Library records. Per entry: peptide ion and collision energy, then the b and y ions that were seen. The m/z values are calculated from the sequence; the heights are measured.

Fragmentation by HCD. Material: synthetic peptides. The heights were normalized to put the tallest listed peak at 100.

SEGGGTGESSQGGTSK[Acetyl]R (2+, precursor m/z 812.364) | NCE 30
-----
175.119 : 18 (y1)
217.082 : 18 (b2)
274.103 : 8 (b3)
331.125 : 5 (b4)
345.224 : 9 (y2)
388.146 : 5 (b5)
432.257 : 21 (y3)
489.194 : 9 (b6)
533.304 : 14 (y4)
546.215 : 5 (b7)
568.271 : 4 (y11^2)
590.326 : 24 (y5)
618.794 : 8 (y12^2)
647.347 : 88 (y6)
675.258 : 10 (b8)
675.816 : 7 (y14^2)
704.327 : 35 (y15^2)
762.290 : 5 (b9)
768.848 : 3 (y16^2)
775.406 : 38 (y7)
849.322 : 2 (b10)
862.438 : 55 (y8)
949.470 : 100 (y9)
977.381 : 4 (b11)
1034.402 : 2 (b12)
1078.512 : 25 (y10)
1135.534 : 74 (y11)
1236.582 : 18 (y12)
1293.603 : 10 (y13)
1350.624 : 4 (y14)
1407.646 : 14 (y15)
-----

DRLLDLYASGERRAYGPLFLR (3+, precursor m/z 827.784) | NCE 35
-----
175.119 : 100 (y1)
272.135 : 20 (b2)
288.203 : 13 (y2)
498.303 : 13 (b4)
546.819 : 13 (y9^2)
613.330 : 73 (b5)
624.870 : 33 (y10^2)
695.360 : 7 (b12^2)
761.418 : 13 (y13^2)
935.010 : 13 (y16^2)
936.530 : 20 (y8)
-----

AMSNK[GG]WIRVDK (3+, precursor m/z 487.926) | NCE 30
-----
147.113 : 13 (y1)
203.085 : 9 (b2)
262.140 : 5 (y2)
315.700 : 1 (y5^2)
361.208 : 4 (y3)
408.740 : 2 (y6^2)
517.309 : 11 (y4)
529.809 : 9 (y7^2)
586.830 : 15 (y8^2)
630.346 : 100 (y9^2)
695.867 : 23 (y10^2)
816.473 : 17 (y6)
1058.611 : 3 (y7)
-----

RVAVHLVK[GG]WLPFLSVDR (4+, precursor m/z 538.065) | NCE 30
-----
175.119 : 16 (y1)
238.627 : 2 (y4^2)
282.174 : 20 (b5^2)
290.146 : 7 (y2)
295.169 : 6 (y5^2)
338.716 : 23 (b6^2)
388.250 : 10 (b7^2)
389.214 : 14 (y3)
401.908 : 3 (b9^3)
417.229 : 40 (y7^2)
426.282 : 14 (b4)
439.603 : 14 (b10^3)
471.954 : 14 (b11^3)
476.246 : 100 (y4)
509.319 : 14 (b8^2)
520.977 : 14 (b12^3)
563.341 : 15 (b5)
589.330 : 72 (y5)
602.359 : 25 (b9^2)
658.901 : 51 (b10^2)
676.425 : 11 (b6)
707.427 : 2 (b11^2)
736.399 : 38 (y6)
737.414 : 15 (y11^2)
775.494 : 20 (b7)
780.962 : 17 (b12^2)
833.452 : 93 (y7)
1017.632 : 3 (b8)
-----

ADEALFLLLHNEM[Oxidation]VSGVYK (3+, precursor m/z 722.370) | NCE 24
-----
147.113 : 2 (y1)
187.071 : 41 (b2)
310.176 : 8 (y2)
316.114 : 39 (b3)
387.151 : 37 (b4)
466.266 : 3 (y4)
500.235 : 20 (b5)
553.298 : 5 (y5)
590.277 : 21 (y10^2)
646.819 : 24 (y11^2)
652.366 : 3 (y6)
683.854 : 1 (b12^2)
703.361 : 30 (y12^2)
759.903 : 44 (y13^2)
799.402 : 3 (y7)
833.437 : 100 (y14^2)
873.472 : 3 (b8)
889.979 : 49 (y15^2)
925.498 : 31 (y16^2)
928.444 : 1 (y8)
990.019 : 19 (y17^2)
1042.487 : 4 (y9)
1047.532 : 4 (y18^2)
1179.546 : 3 (y10)
-----

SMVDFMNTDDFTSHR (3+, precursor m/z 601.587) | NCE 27
-----
175.119 : 13 (y1)
219.080 : 56 (b2)
399.210 : 14 (y3)
500.258 : 10 (y4)
546.739 : 14 (y9^2)
612.259 : 28 (y10^2)
647.326 : 10 (y5)
685.793 : 56 (y11^2)
743.307 : 85 (y12^2)
762.353 : 12 (y6)
792.841 : 100 (y13^2)
877.380 : 15 (y7)
978.428 : 25 (y8)
1092.470 : 28 (y9)
1223.511 : 18 (y10)
-----

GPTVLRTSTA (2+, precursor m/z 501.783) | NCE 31
-----
155.081 : 30 (b2)
191.103 : 10 (y2)
256.129 : 29 (b3)
355.198 : 7 (b4)
406.735 : 6 (b8^2)
473.272 : 17 (y9^2)
535.283 : 28 (y5)
624.383 : 8 (b6)
648.367 : 100 (y6)
747.436 : 51 (y7)
812.462 : 15 (b8)
848.484 : 62 (y8)
-----

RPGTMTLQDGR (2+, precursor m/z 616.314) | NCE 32
-----
175.119 : 4 (y1)
232.140 : 100 (y2)
254.161 : 3 (b2)
311.183 : 1 (b3)
322.663 : 1 (b6^2)
347.167 : 1 (y3)
475.226 : 1 (y4)
529.258 : 2 (b10^2)
538.264 : 6 (y10^2)
543.271 : 3 (b5)
588.310 : 1 (y5)
644.318 : 5 (b6)
689.358 : 2 (y6)
757.403 : 6 (b7)
820.398 : 2 (y7)
885.461 : 7 (b8)
921.446 : 2 (y8)
978.467 : 4 (y9)
1000.488 : 76 (b9)
1057.510 : 5 (b10)
1075.520 : 24 (y10)
-----

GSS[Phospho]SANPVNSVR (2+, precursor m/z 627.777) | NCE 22
-----
175.119 : 6 (y1)
274.187 : 2 (y2)
312.059 : 3 (b3)
361.219 : 9 (y3)
393.217 : 6 (y7^2)
470.128 : 4 (b5)
475.262 : 13 (y4)
555.751 : 2 (y10^2)
574.331 : 2 (y5)
584.171 : 22 (b6)
599.267 : 3 (y11^2)
671.383 : 100 (y6)
780.292 : 3 (b8)
785.426 : 45 (y7)
856.464 : 10 (y8)
894.335 : 2 (b9)
943.496 : 6 (y9)
-----

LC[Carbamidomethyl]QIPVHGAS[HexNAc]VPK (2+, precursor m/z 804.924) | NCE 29
-----
147.113 : 4 (y1)
244.166 : 61 (y2)
274.122 : 29 (b2)
402.181 : 100 (b3)
515.265 : 34 (b4)
704.383 : 82 (y5)
848.445 : 3 (b7)
898.463 : 4 (y7)
1094.584 : 48 (y9)
1365.683 : 4 (b11)
-----

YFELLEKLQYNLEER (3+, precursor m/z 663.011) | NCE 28
-----
175.119 : 7 (y1)
304.162 : 16 (y2)
311.139 : 74 (b2)
412.201 : 4 (y6^2)
433.204 : 12 (y3)
440.182 : 37 (b3)
546.288 : 10 (y4)
553.266 : 9 (b4)
582.819 : 1 (b9^2)
596.820 : 22 (y9^2)
660.331 : 15 (y5)
661.341 : 36 (y10^2)
666.350 : 2 (b5)
717.883 : 49 (y11^2)
774.425 : 51 (y12^2)
795.392 : 2 (b6)
823.394 : 21 (y6)
838.946 : 100 (y13^2)
912.481 : 22 (y14^2)
951.453 : 13 (y7)
1036.571 : 1 (b8)
1064.537 : 14 (y8)
1164.630 : 2 (b9)
1192.632 : 4 (y9)
1321.675 : 3 (y10)
-----

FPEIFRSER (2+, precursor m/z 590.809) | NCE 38
-----
175.119 : 73 (y1)
245.128 : 14 (b2)
304.162 : 13 (y2)
347.685 : 3 (y5^2)
374.171 : 20 (b3)
391.194 : 15 (y3)
395.716 : 2 (b6^2)
404.227 : 35 (y6^2)
468.749 : 7 (y7^2)
487.255 : 13 (b4)
517.275 : 100 (y8^2)
547.295 : 2 (y4)
634.324 : 8 (b5)
694.363 : 5 (y5)
790.425 : 47 (b6)
807.447 : 4 (y6)
877.457 : 17 (b7)
936.490 : 9 (y7)
1006.499 : 17 (b8)
1033.542 : 5 (y8)
-----

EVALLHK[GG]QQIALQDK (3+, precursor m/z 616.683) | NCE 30
-----
147.113 : 9 (y1)
229.118 : 17 (b2)
262.140 : 14 (y2)
300.155 : 8 (b3)
344.205 : 1 (y6^2)
390.198 : 10 (y3)
413.239 : 2 (b4)
472.264 : 1 (y8^2)
503.282 : 19 (y4)
517.293 : 6 (b8^2)
574.320 : 51 (y5)
581.322 : 2 (b9^2)
593.333 : 6 (y9^2)
637.864 : 1 (b10^2)
661.862 : 42 (y10^2)
687.404 : 25 (y6)
718.404 : 48 (y11^2)
774.946 : 26 (y12^2)
810.465 : 100 (y13^2)
815.462 : 12 (y7)
859.999 : 3 (y14^2)
943.521 : 6 (y8)
1185.659 : 8 (y9)
1322.718 : 1 (y10)
-----

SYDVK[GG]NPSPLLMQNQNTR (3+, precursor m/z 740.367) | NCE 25
-----
175.119 : 6 (y1)
251.103 : 31 (b2)
276.167 : 7 (y2)
316.659 : 3 (y5^2)
366.130 : 57 (b3)
380.688 : 7 (y6^2)
390.210 : 13 (y3)
446.209 : 14 (y7^2)
459.719 : 2 (b7^2)
465.198 : 16 (b4)
502.751 : 7 (y8^2)
503.235 : 11 (b8^2)
518.268 : 16 (y4)
551.762 : 6 (b9^2)
607.819 : 75 (y10^2)
632.311 : 61 (y5)
651.335 : 10 (y11^2)
664.846 : 11 (b11^2)
699.862 : 22 (y12^2)
707.336 : 21 (b5)
756.883 : 16 (y13^2)
760.370 : 80 (y6)
821.379 : 18 (b6)
877.952 : 30 (y14^2)
891.410 : 100 (y7)
927.486 : 10 (y15^2)
985.000 : 24 (y16^2)
1004.494 : 55 (y8)
1005.464 : 51 (b8)
1117.578 : 11 (y9)
1214.631 : 70 (y10)
1215.600 : 56 (b10)
1328.684 : 7 (b11)
1398.716 : 15 (y12)
1512.759 : 4 (y13)
-----